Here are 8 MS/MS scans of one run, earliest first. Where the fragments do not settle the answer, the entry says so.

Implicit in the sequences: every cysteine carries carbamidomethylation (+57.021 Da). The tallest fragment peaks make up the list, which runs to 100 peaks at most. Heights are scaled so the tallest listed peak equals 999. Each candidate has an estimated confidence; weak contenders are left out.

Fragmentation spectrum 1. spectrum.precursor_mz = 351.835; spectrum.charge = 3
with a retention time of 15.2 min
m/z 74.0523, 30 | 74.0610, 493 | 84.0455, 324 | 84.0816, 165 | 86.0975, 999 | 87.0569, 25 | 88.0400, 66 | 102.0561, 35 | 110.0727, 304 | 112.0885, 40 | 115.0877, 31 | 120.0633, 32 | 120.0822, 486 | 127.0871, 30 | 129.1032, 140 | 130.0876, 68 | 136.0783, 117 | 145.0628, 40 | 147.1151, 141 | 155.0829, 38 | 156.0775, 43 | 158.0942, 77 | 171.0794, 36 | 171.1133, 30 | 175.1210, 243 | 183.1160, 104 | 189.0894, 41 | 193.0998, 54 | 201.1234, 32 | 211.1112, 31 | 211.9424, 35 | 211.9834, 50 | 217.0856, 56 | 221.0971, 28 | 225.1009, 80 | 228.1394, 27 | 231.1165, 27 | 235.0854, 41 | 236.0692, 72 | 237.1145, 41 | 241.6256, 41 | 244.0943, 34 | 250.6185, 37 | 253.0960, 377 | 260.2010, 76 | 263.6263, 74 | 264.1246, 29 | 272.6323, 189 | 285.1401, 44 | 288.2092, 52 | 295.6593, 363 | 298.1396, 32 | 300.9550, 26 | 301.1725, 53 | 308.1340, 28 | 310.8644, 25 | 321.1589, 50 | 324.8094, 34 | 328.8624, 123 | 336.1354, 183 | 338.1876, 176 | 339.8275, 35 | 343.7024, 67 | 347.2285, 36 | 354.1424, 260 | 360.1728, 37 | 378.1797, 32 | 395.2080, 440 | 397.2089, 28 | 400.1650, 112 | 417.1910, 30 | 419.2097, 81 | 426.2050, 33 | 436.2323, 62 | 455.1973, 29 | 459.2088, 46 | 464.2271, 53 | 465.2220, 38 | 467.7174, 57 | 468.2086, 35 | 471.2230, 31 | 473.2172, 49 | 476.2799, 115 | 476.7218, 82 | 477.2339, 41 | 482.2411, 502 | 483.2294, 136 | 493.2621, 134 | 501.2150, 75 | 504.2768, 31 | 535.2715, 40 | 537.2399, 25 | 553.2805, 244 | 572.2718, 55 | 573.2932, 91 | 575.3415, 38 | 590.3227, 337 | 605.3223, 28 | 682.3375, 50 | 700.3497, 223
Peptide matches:
1) TDHFQYSR, probability 85%
2) TDHFQSYR, probability 10%
These differ by one swap of neighbours.
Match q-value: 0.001
Protein match: Solute carrier family 35 member E1 (SLC35E1, Q96K37)
Assigned peaks under the best match: 74.0610 -> a1, 120.0822 -> imm F, 84.0455 -> imm Q-17, 110.0727 -> imm H, 354.1424 -> b3, 553.2805 -> y4, 175.1210 -> y1, 700.3497 -> y5, 336.1354 -> b3-18, 136.0783 -> imm Y, 400.1650 -> int. DHF, 476.7218 -> y7(2+), 419.2097 -> y6(2+), 158.0942 -> y1-17, 501.2150 -> b4, 88.0400 -> imm D, 467.7174 -> y7-18(2+), 217.0856 -> b2, 682.3375 -> y5-18, 473.2172 -> a4, 189.0894 -> a2, 535.2715 -> y4-18, 112.0885 -> imm R-17, 468.2086 -> y7-17(2+)

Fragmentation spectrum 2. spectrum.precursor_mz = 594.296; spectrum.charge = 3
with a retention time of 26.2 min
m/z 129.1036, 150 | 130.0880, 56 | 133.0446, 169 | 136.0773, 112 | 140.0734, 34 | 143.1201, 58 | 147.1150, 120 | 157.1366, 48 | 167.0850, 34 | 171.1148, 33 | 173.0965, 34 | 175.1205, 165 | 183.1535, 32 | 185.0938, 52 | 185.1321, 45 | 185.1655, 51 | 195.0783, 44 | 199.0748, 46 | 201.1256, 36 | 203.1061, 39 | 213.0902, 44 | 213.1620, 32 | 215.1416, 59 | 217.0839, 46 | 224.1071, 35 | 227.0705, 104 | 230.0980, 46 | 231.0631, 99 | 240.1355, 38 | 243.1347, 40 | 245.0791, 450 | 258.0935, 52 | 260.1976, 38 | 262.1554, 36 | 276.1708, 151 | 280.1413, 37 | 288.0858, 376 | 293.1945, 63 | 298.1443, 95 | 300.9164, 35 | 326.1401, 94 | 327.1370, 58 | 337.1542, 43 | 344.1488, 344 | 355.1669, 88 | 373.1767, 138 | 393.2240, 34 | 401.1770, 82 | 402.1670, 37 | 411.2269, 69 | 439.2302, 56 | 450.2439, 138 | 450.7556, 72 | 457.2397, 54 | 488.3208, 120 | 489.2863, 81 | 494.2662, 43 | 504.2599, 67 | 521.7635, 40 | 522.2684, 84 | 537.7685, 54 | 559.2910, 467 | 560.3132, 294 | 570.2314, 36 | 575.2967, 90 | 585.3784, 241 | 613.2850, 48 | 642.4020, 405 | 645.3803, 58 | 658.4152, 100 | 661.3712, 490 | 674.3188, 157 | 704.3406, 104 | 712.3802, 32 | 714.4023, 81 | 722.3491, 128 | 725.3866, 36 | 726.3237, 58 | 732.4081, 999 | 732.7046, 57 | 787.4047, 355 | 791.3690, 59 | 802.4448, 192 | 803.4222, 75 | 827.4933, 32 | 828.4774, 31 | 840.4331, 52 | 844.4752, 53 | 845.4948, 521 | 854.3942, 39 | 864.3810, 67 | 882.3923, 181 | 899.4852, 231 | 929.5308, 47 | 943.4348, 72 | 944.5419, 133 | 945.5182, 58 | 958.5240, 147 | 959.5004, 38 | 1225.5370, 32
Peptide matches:
1) EALHAAECPCGPSLIR, probability 90%
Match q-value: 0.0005
Protein match: Holocytochrome c-type synthase (HCCS, P53701)
Assigned peaks: 642.4020 -> y6, 585.3784 -> y5, 899.4852 -> y8, 802.4448 -> y7, 882.3923 -> b8, 133.0446 -> imm C(cam), 175.1205 -> y1, 450.2439 -> y8(2+), 722.3491 -> b7, 488.3208 -> y4, 704.3406 -> b7-18, 575.2967 -> b6-18, 522.2684 -> b5, 504.2599 -> b5-18, 864.3810 -> b8-18, 293.1945 -> y5(2+), 854.3942 -> a8, 570.2314 -> b10(2+), 173.0965 -> a2

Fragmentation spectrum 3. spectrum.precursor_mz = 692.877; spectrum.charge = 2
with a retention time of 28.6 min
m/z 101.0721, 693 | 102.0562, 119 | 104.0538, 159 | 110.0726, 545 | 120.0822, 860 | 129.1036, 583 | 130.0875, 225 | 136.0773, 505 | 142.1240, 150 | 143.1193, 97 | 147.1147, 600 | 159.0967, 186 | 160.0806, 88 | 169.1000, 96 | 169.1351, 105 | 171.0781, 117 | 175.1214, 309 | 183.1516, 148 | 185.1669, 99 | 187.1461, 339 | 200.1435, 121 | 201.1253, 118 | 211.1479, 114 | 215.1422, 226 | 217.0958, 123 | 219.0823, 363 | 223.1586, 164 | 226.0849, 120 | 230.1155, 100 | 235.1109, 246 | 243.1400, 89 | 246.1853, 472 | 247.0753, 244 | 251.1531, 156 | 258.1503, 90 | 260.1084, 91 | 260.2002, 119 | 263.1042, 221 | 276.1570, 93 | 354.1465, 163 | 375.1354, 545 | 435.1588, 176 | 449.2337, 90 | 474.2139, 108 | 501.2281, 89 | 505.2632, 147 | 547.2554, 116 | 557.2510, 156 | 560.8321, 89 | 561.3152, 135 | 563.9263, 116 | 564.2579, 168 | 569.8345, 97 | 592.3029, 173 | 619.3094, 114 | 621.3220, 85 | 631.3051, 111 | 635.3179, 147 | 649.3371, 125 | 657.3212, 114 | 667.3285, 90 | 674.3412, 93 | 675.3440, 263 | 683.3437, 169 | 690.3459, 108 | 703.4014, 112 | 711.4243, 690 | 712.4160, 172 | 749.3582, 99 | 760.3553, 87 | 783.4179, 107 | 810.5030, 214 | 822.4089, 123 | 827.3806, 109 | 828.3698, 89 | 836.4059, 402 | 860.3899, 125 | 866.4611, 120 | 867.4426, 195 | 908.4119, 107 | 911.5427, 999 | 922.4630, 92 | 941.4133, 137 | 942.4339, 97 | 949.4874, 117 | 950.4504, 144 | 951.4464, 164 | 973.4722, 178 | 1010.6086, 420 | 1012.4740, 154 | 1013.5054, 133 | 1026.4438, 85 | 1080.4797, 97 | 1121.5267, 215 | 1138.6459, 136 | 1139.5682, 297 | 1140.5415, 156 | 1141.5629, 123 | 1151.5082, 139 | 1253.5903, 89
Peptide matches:
1) DMQVTVPRPDVK, probability 99%
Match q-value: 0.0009
Protein match: ATP-dependent zinc metalloprotease YME1L1 (YME1L1, Q96TA2)
Assigned peaks: 911.5427 -> y8, 101.0721 -> imm Q, 711.4243 -> y6, 147.1147 -> y1, 129.1036 -> y1-18, 375.1354 -> b3, 246.1853 -> y2, 1010.6086 -> y9, 219.0823 -> a2, 1139.5682 -> b10, 247.0753 -> b2, 130.0875 -> y1-17, 1121.5267 -> b10-18, 810.5030 -> y7, 104.0538 -> imm M, 557.2510 -> b5-18, 1138.6459 -> y10, 561.3152 -> y10-17(2+), 474.2139 -> b4, 569.8345 -> y10(2+), 560.8321 -> y10-18(2+)

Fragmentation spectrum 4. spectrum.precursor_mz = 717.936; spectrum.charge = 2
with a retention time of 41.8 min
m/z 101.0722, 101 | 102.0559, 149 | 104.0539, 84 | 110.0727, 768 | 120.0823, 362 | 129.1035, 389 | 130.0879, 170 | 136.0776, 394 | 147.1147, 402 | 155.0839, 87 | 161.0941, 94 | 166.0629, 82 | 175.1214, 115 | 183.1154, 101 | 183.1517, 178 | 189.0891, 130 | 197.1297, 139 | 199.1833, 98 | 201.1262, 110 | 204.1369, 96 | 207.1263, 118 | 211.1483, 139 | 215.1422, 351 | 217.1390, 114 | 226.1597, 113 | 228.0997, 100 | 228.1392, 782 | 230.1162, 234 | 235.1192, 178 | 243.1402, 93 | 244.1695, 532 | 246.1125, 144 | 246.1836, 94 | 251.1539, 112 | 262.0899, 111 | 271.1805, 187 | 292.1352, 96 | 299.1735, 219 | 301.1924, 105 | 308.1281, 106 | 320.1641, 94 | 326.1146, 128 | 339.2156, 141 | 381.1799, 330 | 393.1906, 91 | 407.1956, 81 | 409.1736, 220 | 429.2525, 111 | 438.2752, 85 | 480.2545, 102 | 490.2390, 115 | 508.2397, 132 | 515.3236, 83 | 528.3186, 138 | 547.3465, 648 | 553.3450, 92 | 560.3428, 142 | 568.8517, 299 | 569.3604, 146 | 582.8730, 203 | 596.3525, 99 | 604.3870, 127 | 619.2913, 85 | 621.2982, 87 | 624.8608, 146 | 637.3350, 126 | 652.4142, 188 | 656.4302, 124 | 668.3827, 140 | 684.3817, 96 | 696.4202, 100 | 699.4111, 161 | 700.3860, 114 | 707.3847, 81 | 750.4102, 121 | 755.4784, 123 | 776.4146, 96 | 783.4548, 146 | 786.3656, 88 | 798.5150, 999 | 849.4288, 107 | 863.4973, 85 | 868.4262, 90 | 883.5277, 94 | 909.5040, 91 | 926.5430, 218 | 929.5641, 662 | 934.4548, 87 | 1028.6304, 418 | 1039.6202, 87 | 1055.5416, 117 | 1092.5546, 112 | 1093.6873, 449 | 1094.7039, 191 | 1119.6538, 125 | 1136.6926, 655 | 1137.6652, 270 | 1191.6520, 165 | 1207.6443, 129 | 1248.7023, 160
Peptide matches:
1) AGVAPLQVK(carb)VQGPK, probability 90%
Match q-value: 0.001
Protein match: Filamin-A (FLNA, P21333)
Assigned peaks: 228.1392 -> b3, 1136.6926 -> y10, 244.1695 -> y2, 147.1147 -> y1, 129.1035 -> y1-18, 568.8517 -> y10(2+), 299.1735 -> b4, 926.5430 -> y8, 271.1805 -> a4, 130.0879 -> y1-17, 699.4111 -> y6, 560.3428 -> y10-17(2+), 528.3186 -> y5, 1119.6538 -> y10-17, 226.1597 -> y2-18, 429.2525 -> y4, 301.1924 -> y3, 101.0722 -> a2, 596.3525 -> b12(2+), 909.5040 -> y8-17, 1039.6202 -> y9

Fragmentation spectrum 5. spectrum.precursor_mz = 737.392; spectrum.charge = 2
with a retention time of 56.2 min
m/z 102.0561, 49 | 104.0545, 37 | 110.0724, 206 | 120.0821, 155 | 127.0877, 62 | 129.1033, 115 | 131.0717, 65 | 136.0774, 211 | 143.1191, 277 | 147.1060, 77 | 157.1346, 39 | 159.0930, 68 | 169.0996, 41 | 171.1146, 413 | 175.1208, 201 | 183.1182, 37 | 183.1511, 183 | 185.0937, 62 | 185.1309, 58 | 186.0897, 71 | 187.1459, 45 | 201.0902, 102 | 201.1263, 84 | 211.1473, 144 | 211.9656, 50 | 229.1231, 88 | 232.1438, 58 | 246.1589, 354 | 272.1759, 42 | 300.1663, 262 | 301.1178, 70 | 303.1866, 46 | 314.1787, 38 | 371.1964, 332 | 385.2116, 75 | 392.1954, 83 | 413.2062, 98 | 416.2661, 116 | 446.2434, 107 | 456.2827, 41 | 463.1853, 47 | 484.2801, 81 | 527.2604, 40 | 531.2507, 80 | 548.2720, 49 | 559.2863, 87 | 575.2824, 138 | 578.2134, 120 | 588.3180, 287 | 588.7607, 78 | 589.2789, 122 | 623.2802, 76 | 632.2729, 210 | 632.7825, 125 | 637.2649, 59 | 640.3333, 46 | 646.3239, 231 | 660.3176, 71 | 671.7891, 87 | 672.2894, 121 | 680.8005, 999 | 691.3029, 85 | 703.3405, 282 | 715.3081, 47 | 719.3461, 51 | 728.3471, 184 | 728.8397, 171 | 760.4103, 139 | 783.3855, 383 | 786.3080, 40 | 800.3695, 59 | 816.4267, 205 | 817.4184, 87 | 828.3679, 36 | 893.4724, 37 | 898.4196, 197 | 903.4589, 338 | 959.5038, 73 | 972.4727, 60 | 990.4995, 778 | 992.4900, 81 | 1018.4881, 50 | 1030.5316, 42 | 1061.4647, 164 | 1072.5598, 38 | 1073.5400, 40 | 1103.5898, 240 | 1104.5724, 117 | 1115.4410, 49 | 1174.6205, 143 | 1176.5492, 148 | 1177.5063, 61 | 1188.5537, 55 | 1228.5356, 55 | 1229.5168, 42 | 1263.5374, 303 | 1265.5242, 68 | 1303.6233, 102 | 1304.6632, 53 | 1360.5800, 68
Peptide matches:
1) AVEALSSLDGDLAGR, probability 99%
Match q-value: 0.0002
Protein match: Creatine kinase B-type (CKB, P12277)
Assigned peaks: 990.4995 -> y10, 171.1146 -> b2, 903.4589 -> y9, 371.1964 -> b4, 588.3180 -> y6, 703.3405 -> y7, 143.1191 -> a2, 1103.5898 -> y11, 816.4267 -> y8, 175.1208 -> y1, 1174.6205 -> y12, 416.2661 -> y4, 484.2801 -> b5, 972.4727 -> y10-18, 232.1438 -> y2, 102.0561 -> imm E, 640.3333 -> b7-18, 303.1866 -> y3

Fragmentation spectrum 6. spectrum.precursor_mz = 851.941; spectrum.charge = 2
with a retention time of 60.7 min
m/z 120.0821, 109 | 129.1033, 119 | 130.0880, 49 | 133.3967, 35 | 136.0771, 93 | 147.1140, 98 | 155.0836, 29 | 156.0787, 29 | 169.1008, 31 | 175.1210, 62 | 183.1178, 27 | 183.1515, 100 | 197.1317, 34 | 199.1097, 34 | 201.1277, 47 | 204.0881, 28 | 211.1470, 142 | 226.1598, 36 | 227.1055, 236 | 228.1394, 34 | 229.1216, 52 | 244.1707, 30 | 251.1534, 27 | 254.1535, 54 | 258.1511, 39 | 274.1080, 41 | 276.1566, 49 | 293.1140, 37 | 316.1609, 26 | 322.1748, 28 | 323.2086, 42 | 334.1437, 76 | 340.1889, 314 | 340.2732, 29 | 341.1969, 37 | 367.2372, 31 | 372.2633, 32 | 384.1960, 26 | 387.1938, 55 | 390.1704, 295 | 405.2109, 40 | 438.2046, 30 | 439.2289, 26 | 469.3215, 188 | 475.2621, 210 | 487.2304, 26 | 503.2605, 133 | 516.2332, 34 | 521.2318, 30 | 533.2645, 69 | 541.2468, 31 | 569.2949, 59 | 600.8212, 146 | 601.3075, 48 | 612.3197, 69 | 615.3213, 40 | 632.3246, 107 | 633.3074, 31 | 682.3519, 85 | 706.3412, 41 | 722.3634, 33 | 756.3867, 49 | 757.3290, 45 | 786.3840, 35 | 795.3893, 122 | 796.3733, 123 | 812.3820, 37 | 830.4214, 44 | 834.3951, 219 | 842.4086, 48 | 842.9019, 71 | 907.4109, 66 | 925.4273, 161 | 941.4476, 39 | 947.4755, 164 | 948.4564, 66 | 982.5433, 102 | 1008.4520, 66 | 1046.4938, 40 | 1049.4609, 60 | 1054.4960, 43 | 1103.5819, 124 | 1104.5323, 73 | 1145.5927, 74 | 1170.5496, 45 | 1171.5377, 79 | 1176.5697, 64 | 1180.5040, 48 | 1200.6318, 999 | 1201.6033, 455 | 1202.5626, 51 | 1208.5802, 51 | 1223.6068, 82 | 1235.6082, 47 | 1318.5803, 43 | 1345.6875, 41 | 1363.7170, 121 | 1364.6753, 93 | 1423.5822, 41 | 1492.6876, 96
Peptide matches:
1) LPEYPGVLSDVQEEK, probability 99%
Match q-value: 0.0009
Protein match: Dihydrofolate reductase (DHFR, P00374)
Assigned peaks: 1200.6318 -> y11, 340.1889 -> b3, 390.1704 -> int. PEY, 834.3951 -> y7, 475.2621 -> a4, 947.4755 -> y8, 600.8212 -> y11(2+), 211.1470 -> b2, 503.2605 -> b4, 1103.5819 -> y10, 795.3893 -> y14(2+), 129.1033 -> y1-18, 632.3246 -> y5, 183.1515 -> a2, 147.1140 -> y1, 1492.6876 -> y13, 136.0771 -> imm Y, 682.3519 -> y12(2+), 533.2645 -> y4, 569.2949 -> int. PGVLSD, 387.1938 -> y3-18, 254.1535 -> int. PGV, 756.3867 -> b7, 130.0880 -> y1-17, 276.1566 -> y2, 1345.6875 -> y12-18, 258.1511 -> y2-18, 786.3840 -> y14-18(2+), 516.2332 -> y4-17, 367.2372 -> int. PGVL, 322.1748 -> b3-18

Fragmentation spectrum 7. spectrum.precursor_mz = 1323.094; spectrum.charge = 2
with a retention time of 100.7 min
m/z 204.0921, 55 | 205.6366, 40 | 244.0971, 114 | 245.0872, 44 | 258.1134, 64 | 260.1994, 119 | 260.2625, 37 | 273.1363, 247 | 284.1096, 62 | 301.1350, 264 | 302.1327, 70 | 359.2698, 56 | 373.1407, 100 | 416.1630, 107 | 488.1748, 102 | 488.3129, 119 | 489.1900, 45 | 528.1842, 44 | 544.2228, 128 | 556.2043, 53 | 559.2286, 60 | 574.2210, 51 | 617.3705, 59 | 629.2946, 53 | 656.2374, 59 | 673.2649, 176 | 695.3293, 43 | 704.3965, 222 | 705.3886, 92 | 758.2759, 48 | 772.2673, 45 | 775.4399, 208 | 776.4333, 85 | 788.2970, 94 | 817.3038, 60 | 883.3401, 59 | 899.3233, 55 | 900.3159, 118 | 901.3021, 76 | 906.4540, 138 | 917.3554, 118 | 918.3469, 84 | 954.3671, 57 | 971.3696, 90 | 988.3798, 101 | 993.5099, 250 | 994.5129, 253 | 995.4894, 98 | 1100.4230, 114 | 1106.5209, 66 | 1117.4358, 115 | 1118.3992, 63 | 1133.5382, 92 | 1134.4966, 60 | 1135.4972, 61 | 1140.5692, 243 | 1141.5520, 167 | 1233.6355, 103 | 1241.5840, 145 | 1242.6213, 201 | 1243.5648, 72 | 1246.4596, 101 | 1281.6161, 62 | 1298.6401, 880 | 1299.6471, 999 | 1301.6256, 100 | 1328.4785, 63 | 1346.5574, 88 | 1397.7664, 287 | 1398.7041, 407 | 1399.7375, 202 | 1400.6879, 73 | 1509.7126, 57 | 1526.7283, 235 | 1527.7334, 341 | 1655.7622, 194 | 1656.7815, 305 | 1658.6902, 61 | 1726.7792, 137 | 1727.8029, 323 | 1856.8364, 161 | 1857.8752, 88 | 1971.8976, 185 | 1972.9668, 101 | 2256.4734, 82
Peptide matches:
1) NWDQEDEAEEVGTFSMASEEVLK isolated at M+2, probability 99%
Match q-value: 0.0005
Protein match: Nuclear pore complex protein Nup50 (NUP50, Q9UKX7)
Assigned peaks: 1299.6471 -> y12 M+1, 1298.6401 -> y12, 1527.7334 -> y14 M+1, 301.1350 -> b2, 994.5129 -> y9 M+1, 993.5099 -> y9, 273.1363 -> a2, 1140.5692 -> y10, 1526.7283 -> y14, 704.3965 -> y6, 775.4399 -> y7, 1655.7622 -> y15, 673.2649 -> b5, 1241.5840 -> y11, 906.4540 -> y8, 544.2228 -> b4, 488.3129 -> y4, 260.1994 -> y2, 900.3159 -> b7-17, 1117.4358 -> b9, 416.1630 -> b3, 988.3798 -> b8, 1246.4596 -> b10, 373.1407 -> int. DQE, 788.2970 -> b6, 1328.4785 -> b11-17, 1281.6161 -> y12-17, 284.1096 -> b2-17, 656.2374 -> b5-17, 1509.7126 -> y14-17, 359.2698 -> y3, 899.3233 -> b7-18

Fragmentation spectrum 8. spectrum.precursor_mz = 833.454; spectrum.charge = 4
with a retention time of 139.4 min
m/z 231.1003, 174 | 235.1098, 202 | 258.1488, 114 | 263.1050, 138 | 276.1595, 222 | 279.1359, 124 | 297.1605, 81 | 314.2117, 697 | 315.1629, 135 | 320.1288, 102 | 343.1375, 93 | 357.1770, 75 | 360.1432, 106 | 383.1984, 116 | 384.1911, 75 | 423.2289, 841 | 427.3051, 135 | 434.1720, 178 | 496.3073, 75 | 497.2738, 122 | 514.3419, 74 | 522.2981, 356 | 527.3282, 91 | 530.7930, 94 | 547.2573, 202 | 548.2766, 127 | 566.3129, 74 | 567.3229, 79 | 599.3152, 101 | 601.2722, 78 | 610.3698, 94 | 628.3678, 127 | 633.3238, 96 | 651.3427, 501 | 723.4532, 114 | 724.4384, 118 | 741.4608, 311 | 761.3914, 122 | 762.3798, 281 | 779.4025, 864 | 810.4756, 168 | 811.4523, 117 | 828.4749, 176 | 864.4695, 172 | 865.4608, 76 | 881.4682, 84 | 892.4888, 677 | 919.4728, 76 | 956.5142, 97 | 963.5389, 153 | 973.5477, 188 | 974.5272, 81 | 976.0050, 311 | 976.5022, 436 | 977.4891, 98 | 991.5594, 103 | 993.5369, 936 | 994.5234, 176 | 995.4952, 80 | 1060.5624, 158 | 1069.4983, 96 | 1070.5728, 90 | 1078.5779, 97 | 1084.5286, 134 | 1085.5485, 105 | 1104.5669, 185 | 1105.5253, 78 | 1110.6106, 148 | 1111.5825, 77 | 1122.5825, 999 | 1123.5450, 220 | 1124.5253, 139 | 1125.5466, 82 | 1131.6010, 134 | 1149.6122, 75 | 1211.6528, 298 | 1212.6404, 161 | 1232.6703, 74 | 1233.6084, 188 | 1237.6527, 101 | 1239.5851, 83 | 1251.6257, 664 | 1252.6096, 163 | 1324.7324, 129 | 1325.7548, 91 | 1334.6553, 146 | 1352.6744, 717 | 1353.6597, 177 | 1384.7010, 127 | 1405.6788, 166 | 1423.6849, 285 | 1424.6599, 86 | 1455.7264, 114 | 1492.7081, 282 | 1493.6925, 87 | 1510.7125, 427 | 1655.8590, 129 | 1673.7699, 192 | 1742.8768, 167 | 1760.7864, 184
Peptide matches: none found

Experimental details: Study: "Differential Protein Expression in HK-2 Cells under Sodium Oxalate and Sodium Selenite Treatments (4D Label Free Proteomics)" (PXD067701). The sample originates from Homo sapiens. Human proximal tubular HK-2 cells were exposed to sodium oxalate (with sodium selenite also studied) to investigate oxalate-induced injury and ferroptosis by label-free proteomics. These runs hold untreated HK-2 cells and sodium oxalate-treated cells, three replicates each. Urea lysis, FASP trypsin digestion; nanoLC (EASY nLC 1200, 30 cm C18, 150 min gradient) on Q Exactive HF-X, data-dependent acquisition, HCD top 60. Recorded for this sample: strain: HK-2; material: cells. Protease for the digest: trypsin. Which fragmentation method? HCD.